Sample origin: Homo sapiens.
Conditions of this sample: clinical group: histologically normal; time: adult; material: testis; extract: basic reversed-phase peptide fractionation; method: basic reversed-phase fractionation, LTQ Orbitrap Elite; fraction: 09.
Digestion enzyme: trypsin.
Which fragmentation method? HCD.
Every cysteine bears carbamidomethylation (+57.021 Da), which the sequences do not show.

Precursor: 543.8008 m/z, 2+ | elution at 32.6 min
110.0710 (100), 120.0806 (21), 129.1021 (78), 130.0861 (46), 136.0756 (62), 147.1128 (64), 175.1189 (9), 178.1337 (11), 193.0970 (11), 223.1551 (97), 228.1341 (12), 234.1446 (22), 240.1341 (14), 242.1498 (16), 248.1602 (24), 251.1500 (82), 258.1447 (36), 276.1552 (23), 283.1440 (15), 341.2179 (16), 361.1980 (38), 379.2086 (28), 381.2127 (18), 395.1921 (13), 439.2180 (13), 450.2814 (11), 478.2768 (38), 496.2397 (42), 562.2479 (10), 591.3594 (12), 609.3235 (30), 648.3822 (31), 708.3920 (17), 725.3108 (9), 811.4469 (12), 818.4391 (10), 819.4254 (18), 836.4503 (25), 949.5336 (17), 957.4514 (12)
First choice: HLQVIGYEK
Confidence in the match: 99%
Modifications: none; Molecular formula: C50H79N13O14; Calculated monoisotopic mass: 1085.5869 Da; Error: +0.1 ppm; Intensity explained: 84%; Cleavages seen: 8 of 8; Protein match: Serine protease 58 (PRSS58, Q8IYP2); Species: Homo sapiens; Order taken from the database: none
Peak identities:
110.07	imm. H
129.10	y1-H2O
130.09	y1-NH3
136.08	imm. Y
147.11	y1
223.16	a2
228.13	internal QV
242.15	internal LQ
251.15	b2
258.14	y2-H2O
276.16	y2
341.22	internal LQV
361.20	b3-H2O
379.21	b3
439.22	y3
450.28	a4
478.28	b4
496.24	y4
591.36	b5
609.32	y5
648.38	b6
708.39	y6
811.45	b7
818.44	y7-H2O
819.43	y7-NH3
836.45	y7
949.53	y8